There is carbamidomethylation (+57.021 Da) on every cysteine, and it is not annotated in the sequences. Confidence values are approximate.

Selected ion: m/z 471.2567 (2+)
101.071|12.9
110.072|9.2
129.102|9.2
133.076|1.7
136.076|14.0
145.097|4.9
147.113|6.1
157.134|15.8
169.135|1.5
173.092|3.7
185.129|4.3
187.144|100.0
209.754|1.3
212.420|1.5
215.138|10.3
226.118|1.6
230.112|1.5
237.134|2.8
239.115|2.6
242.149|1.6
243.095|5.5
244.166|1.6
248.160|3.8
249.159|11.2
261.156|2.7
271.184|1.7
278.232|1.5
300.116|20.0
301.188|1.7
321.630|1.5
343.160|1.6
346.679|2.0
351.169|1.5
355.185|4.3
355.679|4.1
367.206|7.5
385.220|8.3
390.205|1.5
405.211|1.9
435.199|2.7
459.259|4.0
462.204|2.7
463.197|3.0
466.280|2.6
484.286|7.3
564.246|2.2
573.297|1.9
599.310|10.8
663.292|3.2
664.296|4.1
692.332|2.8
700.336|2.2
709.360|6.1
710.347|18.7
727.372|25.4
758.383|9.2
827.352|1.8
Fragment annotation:
  187.14 a(2)
  727.37 y(6)
  710.35 y(6)-NH3
  101.07 immonium Q
  599.31 y(5)
  215.14 b(2)
  129.10 y(1)-H2O
  110.07 immonium H
  385.22 y(3)
  367.21 y(3)-H2O
  484.29 y(4)
  709.36 y(6)-H2O
  147.11 y(1)
  355.19 y(6)-H2O 2+
  355.68 y(6)-NH3 2+
  248.16 y(2)
  237.13 VH internal
  239.12 HT internal
  466.28 y(4)-H2O
  343.16 QDV internal
  242.15 LQ internal
Match: TLQDVHTK, probability 99%
Formula: C40H68N12O14
Calculated monoisotopic mass: 940.4978 Da
Precursor mass error: +1.1 ppm
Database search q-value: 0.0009
Protein's organism: Danio rerio
Measured neutral mass: 940.499 Da

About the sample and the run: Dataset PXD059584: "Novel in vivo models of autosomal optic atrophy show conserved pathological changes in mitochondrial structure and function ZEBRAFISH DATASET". In terms of species, the sample is from Danio rerio. The study tests how loss of Opa1, the gene behind autosomal optic atrophy, affects mitochondrial proteins in vivo, using zebrafish opa1 crispant larvae. Heads of opa1 crispant and buffer-injected control larvae at about 123 hours post fertilisation were compared by label-free proteomics. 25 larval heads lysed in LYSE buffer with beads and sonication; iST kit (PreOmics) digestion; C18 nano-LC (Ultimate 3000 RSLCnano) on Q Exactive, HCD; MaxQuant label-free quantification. Proteolysis was carried out with trypsin. Acquired on Q Exactive. The peak lists were processed by MaxQuant, which moves fragments of known charge to their 1+ m/z.